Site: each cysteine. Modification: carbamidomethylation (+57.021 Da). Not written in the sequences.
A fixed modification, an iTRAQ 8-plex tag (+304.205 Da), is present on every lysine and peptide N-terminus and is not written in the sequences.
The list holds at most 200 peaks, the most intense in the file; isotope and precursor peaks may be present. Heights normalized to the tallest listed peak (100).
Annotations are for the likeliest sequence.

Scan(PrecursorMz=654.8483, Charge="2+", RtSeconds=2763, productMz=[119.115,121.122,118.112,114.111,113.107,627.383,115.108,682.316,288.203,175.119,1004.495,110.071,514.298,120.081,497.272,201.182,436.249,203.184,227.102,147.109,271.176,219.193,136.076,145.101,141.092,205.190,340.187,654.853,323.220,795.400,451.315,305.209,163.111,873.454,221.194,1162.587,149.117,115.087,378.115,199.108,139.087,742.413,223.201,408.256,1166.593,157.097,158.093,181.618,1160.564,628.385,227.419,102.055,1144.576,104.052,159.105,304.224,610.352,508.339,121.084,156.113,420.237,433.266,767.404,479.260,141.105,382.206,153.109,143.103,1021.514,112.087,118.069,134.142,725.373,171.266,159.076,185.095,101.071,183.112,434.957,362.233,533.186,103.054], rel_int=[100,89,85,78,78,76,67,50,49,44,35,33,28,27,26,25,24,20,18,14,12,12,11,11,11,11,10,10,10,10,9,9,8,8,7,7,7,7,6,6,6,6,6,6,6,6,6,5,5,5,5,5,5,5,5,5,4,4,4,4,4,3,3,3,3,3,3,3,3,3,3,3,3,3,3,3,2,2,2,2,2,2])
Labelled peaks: 175.119 [y1 +R]; 288.203 [y2 +I]; 514.298 [y4 +PE]; 627.383 [y5 +I]; 742.413 [y6 +D]; 873.454 [y7 +M]; 436.249 [b1 +M]; 682.316 [b3 +MD]; 795.400 [b4 +I]; 1021.514 [b6 +PE]; 158.093 [y1-NH3]; 271.176 [y2-NH3]; 497.272 [y4-NH3]; 610.352 [y5-NH3]; 725.373 [y6-NH3]; 408.256 [a1]; 654.853 [parent 2+]; 199.108 [internal PE-CO]; 227.102 [internal PE]; 340.187 [internal IPE]; 102.055 [E immonium]; 104.052 [M immonium]; 112.087 [R-NH3 immonium]; 113.107 [reporter ion]; 114.111 [reporter ion]; 115.108 [reporter ion]; 118.112 [reporter ion]; 119.115 [reporter ion]; 121.122 [reporter ion]; 628.385 [y5 isotope]
Best hit: MMDIPEIR - 99%
Modifications: only the fixed ones; Molecular formula: C49[13C]7H97N14[15N]O16S2; Error: -4.9 ppm; Residues whose order the peaks leave open: P5-E6

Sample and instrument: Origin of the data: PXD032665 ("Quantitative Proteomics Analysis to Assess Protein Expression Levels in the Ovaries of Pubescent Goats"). Sample source (organism): Capra hircus. The sample: strain: Anhui white goat; material: ovary; itraq mix: prepubertal and pubertal ovaries. Digested with trypsin. Acquisition was done on Q Exactive HF.